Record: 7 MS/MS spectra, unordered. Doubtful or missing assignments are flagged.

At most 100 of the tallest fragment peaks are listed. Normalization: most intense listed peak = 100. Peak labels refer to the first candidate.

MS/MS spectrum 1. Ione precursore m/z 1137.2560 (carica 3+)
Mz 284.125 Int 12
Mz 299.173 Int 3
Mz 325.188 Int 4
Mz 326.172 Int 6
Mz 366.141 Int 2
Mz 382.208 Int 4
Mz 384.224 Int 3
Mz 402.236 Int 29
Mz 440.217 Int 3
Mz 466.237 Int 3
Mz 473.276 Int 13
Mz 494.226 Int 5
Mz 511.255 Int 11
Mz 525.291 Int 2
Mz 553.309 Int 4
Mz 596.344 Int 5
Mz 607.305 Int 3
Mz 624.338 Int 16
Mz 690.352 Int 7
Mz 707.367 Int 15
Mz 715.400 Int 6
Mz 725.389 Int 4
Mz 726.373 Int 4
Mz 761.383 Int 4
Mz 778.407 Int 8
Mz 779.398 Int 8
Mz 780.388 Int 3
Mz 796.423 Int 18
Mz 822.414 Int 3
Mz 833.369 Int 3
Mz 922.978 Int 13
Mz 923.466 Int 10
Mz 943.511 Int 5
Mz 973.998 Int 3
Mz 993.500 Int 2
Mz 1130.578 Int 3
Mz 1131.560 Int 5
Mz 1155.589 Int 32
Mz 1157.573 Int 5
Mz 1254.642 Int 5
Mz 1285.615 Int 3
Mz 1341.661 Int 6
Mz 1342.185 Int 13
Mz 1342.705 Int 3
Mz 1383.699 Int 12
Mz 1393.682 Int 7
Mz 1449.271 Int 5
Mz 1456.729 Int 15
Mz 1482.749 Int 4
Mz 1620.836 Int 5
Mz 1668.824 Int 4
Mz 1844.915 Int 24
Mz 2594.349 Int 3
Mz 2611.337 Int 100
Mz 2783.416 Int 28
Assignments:
284.125	b(3)
325.188	int. PNL
326.172	int. PDL
384.224	y(4)-H2O
402.236	y(4)
440.217	int. PDLN
473.276	y(5)
494.226	b(5)-NH3
511.255	b(5)
596.344	a(6)
607.305	b(6)-NH3
624.338	b(6)
707.367	b(7)-H2O
715.400	y(7)
725.389	b(7)
778.407	b(8)-H2O
779.398	b(8)-NH3
796.423	b(8)
922.978	y(18)++
943.511	y(9)
1130.578	precursor-NH3+++
1155.589	y(11)
1254.642	y(12)
1383.699	y(13)
1482.749	y(14)
1844.915	y(18)
2594.349	y(25)-NH3
2611.337	y(25)
2783.416	y(27)
Possible sequences:
1. APDLNLTAPNLNVQTPGAHVEVPDIDIEAPSAK at M+3 - 45%
2. APDLNLTAPNLN[Deamidated]VQTPGAHVEVPDIDIEAPSAK at M+2 - 20%
3. APDLNLTAPN[Deamidated]LNVQTPGAHVEVPDIDIEAPSAK at M+2 - 15%
4. APDLNLTAPNLNVQ[Deamidated]TPGAHVEVPDIDIEAPSAK at M+2 - 5%
Deamidation and a 13C precursor both add about 1 Da.
From protein: Neuroblast differentiation-associated protein AHNAK (si:ch211-125o16.4, A0A8M2B557); Position in protein: 579-611

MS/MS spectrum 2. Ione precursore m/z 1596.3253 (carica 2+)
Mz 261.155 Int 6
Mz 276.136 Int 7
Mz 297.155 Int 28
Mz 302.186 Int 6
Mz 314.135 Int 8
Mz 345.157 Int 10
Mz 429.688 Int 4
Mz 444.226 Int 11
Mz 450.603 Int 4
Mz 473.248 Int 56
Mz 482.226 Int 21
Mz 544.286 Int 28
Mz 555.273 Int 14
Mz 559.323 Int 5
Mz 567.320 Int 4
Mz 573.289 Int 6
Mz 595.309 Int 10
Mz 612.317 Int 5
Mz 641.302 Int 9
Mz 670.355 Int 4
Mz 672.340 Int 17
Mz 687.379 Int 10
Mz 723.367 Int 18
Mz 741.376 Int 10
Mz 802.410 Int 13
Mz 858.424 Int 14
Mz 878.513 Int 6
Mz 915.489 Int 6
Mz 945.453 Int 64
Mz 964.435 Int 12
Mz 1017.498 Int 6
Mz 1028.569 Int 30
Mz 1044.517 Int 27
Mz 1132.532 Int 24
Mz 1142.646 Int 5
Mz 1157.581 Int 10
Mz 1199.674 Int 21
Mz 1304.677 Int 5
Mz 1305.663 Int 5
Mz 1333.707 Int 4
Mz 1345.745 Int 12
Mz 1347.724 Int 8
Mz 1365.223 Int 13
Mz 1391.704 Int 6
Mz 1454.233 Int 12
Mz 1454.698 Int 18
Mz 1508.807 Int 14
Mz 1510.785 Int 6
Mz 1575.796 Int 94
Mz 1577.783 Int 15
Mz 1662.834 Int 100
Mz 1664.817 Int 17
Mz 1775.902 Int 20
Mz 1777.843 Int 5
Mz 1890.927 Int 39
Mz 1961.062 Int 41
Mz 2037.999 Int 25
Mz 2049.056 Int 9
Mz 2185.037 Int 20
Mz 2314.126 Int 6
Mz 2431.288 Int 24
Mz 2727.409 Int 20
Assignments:
276.136	int. QF
297.155	int. QAP
314.135	int. PTD
473.248	y(4)
482.226	int. PAPTD
544.286	y(5)
555.273	int. PTDIQ
595.309	int. PAPTDI
672.340	y(6)
858.424	y(7)
878.513	b(9)
945.453	y(8)
1044.517	y(9)
1304.677	y(11)
1391.704	y(12)
1454.233	y(26)++
1510.785	b(14)-H2O
1575.796	y(14)
1662.834	y(15)
1775.902	y(16)
1890.927	y(17)
2037.999	y(18)
2185.037	y(19)
Possible sequences:
1. IAVPAPTDIQFFDISPSSFIVSWQAPNSR at M+1 - 98%
Calculated monoisotopic mass: 3189.6135 Da; Bond coverage: 16 of 28; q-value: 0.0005; From protein: Fibronectin (fn1b, A2CEW3); Position in protein: 1828-1856

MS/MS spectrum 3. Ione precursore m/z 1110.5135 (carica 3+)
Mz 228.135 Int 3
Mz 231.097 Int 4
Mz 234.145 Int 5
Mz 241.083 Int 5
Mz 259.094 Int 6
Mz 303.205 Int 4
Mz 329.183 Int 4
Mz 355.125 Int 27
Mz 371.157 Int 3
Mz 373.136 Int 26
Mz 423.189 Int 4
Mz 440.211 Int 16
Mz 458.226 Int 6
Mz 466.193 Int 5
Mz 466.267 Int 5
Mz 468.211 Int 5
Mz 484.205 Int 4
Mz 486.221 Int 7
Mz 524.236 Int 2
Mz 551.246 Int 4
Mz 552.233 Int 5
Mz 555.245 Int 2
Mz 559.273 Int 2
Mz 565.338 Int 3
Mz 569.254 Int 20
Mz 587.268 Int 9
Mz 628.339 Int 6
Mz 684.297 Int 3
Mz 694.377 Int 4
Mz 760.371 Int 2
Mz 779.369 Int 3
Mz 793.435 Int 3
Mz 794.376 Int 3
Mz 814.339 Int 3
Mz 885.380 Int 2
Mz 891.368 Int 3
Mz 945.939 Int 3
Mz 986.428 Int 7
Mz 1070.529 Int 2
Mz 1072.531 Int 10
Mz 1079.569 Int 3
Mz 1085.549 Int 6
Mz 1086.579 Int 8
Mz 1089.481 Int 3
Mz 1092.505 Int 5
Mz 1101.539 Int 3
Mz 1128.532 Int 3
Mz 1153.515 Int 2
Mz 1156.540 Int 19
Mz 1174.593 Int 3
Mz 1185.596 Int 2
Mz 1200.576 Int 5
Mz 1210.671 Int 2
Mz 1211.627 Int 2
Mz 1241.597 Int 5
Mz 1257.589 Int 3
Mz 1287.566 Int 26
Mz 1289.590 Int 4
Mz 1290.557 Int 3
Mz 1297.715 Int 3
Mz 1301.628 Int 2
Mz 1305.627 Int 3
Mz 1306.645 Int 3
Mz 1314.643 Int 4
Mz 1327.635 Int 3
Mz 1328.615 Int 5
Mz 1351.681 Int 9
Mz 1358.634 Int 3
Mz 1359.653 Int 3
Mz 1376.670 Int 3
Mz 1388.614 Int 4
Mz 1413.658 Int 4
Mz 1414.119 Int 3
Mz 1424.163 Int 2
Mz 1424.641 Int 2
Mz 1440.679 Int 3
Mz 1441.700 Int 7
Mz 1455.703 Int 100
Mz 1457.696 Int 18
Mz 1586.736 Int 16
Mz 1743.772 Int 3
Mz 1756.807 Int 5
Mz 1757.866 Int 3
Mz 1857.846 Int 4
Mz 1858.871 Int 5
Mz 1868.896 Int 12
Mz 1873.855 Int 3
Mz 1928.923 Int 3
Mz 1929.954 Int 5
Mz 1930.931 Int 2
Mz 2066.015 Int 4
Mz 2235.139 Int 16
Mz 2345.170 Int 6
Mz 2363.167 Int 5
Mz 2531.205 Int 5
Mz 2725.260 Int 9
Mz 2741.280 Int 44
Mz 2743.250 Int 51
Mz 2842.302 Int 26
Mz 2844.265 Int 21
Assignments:
231.097	a(2)
241.083	b(2)-H2O
259.094	b(2)
303.205	y(3)
329.183	int. NIT
355.125	b(3)-H2O
371.157	int. PGTD
373.136	b(3)
458.226	a(4)
466.267	y(4)
468.211	b(4)-H2O
486.221	b(4)
559.273	a(5)
565.338	y(5)
569.254	b(5)-H2O
587.268	b(5)
694.377	y(6)
793.435	y(7)
1085.549	y(9)
1200.576	y(10)
1301.628	y(11)
1358.634	y(12)
1413.658	y(26)-NH3++
1455.703	y(13)
1586.736	y(14)
1873.855	b(17)
1928.923	y(18)
2066.015	y(19)
2725.260	y(25)-NH3
Possible sequences:
1. EENITPDSTEFHATGLMPGTDYEVEVYGVK at M+1 - 99%
Calculated monoisotopic mass: 3327.5129 Da; Bond coverage: 17 of 29; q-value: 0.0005; From protein: Fibronectin (fn1a, B0S602); Position in protein: 1859-1888

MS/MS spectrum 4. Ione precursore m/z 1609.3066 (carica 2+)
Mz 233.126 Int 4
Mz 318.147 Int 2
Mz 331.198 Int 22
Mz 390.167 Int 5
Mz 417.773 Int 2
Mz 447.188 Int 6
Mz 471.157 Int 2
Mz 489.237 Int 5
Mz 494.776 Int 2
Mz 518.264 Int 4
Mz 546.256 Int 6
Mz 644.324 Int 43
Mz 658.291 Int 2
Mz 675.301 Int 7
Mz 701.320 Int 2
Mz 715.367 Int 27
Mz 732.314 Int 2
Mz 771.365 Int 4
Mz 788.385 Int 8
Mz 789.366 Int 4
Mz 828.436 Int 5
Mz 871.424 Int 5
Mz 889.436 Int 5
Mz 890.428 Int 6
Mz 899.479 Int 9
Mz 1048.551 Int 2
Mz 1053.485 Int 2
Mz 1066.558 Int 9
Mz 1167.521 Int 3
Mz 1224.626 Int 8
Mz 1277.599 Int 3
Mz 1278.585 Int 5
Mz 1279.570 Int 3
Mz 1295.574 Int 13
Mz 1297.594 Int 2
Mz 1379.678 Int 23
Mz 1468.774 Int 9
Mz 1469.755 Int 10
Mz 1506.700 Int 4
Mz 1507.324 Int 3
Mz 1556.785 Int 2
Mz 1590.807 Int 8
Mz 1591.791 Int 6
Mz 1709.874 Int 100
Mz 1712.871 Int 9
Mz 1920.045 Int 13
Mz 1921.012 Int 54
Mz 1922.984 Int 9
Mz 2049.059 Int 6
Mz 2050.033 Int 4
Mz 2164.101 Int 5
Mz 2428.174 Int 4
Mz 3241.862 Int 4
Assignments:
771.365	b(8)-H2O
789.366	b(8)
1053.485	b(10)
1167.521	b(11)
1278.585	b(12)-H2O
1279.570	b(12)-NH3
1920.045	y(16)
2049.059	y(17)
Possible sequences:
1. AVTGFTDPYTNEQIC[Carbamidomethyl]LFEAM[Oxidation]KKGLIPQK at M+2 - 20%
2. AVTGFTDPYTN[Deamidated]EQIC[Carbamidomethyl]LFEAM[Oxidation]KKGLIPQK at M+1 - 15%
3. AVTGFTDPYTNEQ[Deamidated]IC[Carbamidomethyl]LFEAM[Oxidation]KKGLIPQK at M+1 - 10%
4. AVTGFTDPYTNEQIC[Carbamidomethyl]LFEAM[Oxidation]KKGLIPQ[Deamidated]K at M+1 - 10%
Deamidation and a 13C precursor both add about 1 Da.

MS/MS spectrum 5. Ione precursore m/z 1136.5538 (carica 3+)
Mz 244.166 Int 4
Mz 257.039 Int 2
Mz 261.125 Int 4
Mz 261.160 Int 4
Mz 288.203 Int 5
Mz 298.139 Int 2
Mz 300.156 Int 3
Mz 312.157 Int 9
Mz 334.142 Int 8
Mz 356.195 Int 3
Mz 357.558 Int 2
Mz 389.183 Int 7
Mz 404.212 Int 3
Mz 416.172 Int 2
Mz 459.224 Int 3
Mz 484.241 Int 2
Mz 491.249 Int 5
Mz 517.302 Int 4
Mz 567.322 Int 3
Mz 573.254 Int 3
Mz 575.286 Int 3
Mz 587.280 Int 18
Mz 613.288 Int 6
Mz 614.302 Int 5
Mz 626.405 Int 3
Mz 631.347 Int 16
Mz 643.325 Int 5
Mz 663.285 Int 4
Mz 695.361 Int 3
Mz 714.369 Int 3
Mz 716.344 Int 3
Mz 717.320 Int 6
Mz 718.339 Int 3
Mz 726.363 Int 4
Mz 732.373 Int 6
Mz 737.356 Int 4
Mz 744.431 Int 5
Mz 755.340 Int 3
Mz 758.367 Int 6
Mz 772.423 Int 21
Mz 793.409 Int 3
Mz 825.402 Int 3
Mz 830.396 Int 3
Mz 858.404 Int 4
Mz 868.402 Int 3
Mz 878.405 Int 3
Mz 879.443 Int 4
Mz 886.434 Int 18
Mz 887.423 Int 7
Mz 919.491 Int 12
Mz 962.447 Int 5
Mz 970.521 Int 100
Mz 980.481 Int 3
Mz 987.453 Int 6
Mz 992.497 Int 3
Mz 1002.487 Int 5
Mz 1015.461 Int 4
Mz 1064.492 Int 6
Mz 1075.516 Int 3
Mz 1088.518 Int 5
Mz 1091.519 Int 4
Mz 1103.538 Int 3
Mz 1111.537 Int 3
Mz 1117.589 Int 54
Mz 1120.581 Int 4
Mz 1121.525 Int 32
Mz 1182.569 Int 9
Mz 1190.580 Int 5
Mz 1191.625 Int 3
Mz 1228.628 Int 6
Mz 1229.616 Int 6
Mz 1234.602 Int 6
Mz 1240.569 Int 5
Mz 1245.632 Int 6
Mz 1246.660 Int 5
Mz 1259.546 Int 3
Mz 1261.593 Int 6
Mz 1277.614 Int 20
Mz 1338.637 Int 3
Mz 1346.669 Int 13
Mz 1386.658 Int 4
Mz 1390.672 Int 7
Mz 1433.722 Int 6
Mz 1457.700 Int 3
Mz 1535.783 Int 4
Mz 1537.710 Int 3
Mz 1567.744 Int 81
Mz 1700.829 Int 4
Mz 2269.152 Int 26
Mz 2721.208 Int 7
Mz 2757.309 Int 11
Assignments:
300.156	b(3)
312.157	int. PVD
404.212	y(3)
459.224	int. PVDF
517.302	y(4)
587.280	int. PVDFQ
631.347	y(5)
744.431	y(6)
758.367	b(7)
886.434	b(8)
887.423	y(16)-H2O++
970.521	y(8)
1002.487	y(19)-NH3++
1075.516	y(20)-H2O++
1111.537	b(10)
1117.589	y(9)
1182.569	b(11)
1228.628	y(10)-NH3
1245.632	y(10)
1346.669	y(11)
1386.658	b(13)
1433.722	y(12)
1457.700	b(14)
Possible sequences:
1. GLEPVDFQPQAGFAASGAETSTQFPEINLQEK at M+1 - 99%
Calculated monoisotopic mass: 3405.6365 Da; Bond coverage: 16 of 31; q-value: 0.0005; From protein: CXXC motif containing zinc binding protein (czib, B3DJJ8); Position in protein: 104-135

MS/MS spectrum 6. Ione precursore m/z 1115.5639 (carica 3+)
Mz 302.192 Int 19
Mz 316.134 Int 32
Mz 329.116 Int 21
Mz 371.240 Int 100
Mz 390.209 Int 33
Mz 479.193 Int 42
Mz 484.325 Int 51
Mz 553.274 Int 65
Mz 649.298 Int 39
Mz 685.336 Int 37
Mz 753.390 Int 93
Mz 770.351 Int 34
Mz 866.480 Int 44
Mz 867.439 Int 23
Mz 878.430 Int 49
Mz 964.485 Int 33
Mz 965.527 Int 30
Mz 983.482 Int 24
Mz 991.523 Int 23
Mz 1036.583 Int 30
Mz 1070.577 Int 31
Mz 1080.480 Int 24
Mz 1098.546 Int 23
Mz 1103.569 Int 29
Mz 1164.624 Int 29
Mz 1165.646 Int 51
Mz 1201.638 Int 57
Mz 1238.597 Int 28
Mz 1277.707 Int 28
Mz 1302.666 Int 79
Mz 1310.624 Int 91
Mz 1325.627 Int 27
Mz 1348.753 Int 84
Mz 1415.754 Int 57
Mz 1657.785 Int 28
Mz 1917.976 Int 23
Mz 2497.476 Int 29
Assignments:
371.240	y(3)
484.325	y(4)
964.485	b(17)++
1070.577	y(9)
1201.638	y(10)
1302.666	y(11)
1415.754	y(12)
Possible sequences:
1. QLNEGHSQVNFMSTLLQLTMTEQLDLPVR at M+2 - 40%
2. QLN[Deamidated]EGHSQVNFMSTLLQLTMTEQLDLPVR at M+1 - 5%
3. QLNEGHSQVN[Deamidated]FMSTLLQLTMTEQLDLPVR at M+1 - 5%
Deamidation and a 13C precursor both add about 1 Da.

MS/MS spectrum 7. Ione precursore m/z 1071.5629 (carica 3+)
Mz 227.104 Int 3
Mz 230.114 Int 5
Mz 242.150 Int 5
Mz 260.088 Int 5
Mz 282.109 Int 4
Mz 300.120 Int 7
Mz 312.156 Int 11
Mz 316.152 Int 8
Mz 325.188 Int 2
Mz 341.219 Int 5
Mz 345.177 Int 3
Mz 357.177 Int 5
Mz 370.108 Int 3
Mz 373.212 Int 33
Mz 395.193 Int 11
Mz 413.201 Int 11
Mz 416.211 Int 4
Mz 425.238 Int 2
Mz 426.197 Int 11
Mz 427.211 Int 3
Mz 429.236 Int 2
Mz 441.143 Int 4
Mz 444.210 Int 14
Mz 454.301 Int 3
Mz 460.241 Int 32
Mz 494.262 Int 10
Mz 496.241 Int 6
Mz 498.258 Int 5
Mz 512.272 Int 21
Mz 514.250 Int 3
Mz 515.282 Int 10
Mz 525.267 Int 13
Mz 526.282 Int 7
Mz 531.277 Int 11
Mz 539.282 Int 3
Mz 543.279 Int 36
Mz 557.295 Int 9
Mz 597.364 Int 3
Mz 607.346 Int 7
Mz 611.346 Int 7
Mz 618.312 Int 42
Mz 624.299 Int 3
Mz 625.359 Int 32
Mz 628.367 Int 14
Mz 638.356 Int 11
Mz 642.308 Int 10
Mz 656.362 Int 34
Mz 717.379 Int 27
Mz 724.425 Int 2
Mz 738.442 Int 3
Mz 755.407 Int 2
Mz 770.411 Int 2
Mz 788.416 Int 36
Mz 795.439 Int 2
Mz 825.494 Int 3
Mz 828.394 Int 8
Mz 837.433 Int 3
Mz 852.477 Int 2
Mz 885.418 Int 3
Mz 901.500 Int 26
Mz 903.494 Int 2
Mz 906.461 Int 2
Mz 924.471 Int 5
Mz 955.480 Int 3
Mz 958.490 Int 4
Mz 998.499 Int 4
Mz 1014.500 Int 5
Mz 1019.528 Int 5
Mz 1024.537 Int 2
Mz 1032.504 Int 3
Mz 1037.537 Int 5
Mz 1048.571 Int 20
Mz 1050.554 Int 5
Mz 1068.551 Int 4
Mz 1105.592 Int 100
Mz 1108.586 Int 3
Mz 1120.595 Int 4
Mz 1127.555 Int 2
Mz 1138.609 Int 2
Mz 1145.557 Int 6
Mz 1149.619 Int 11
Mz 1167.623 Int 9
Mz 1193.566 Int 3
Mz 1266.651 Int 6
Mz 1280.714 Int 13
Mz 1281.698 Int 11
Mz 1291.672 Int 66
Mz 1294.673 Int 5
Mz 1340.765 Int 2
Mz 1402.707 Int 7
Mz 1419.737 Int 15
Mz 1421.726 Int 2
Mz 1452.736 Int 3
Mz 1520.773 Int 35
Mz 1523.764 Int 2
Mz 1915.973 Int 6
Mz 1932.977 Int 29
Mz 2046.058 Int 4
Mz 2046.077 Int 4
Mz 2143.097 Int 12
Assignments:
227.104	int. PE
230.114	int. TQ
242.150	int. GLA
260.088	b(3)
282.109	int. PDS-H2O
300.120	int. PDS
312.156	int. PVD
316.152	int. VDT
341.219	int. GLAV
345.177	int. VSAS
357.177	int. DGLA
373.212	y(3)
413.201	int. PVDT
425.238	int. LPVD
426.197	b(5)-H2O
429.236	int. DTVL
444.210	b(5)
460.241	y(4)
512.272	int. PVDTV
514.250	y(5)-NH3
515.282	a(6)
525.267	b(6)-H2O
531.277	y(5)
543.279	b(6)
618.312	y(6)
625.359	int. PVDTVL
628.367	a(7)
638.356	b(7)-H2O
642.308	int. PDSITQ
656.362	b(7)
717.379	y(7)
770.411	y(8)-H2O
788.416	y(8)
852.477	b(9)
901.500	y(9)
1048.571	y(10)
1050.554	b(11)-H2O
1068.551	b(11)
1105.592	y(11)
1149.619	b(12)-H2O
1167.623	b(12)
1280.714	b(13)
1291.672	y(12)
1402.707	y(13)-NH3
1419.737	y(13)
1520.773	y(14)
1932.977	y(18)
2046.058	y(19)
Possible sequences:
1. SDGLAVLPVDTVLPDSITQWGFLAVSASPEK - 75%

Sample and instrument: The analysed material came from Danio rerio. The study asks how Notch signaling affects bone regeneration after mandibular injury in zebrafish, using pharmacological Notch inhibition and conditional transgenic Notch stimulation. Proteomics of the regenerating mandible tissue was used to examine how Notch shapes the metabolic landscape of the callus. Homogenized mandible tissue protein (200 µg) digested by FASP with LysC and trypsin, C18 desalted; nanoUPLC 180 min reversed-phase gradient on Q Exactive HF, positive ESI, Top15 data-dependent HCD. The digest was prepared with trypsin. Recorded on Q Exactive HF. The software merged each recognised isotope cluster into one peak at charge 1.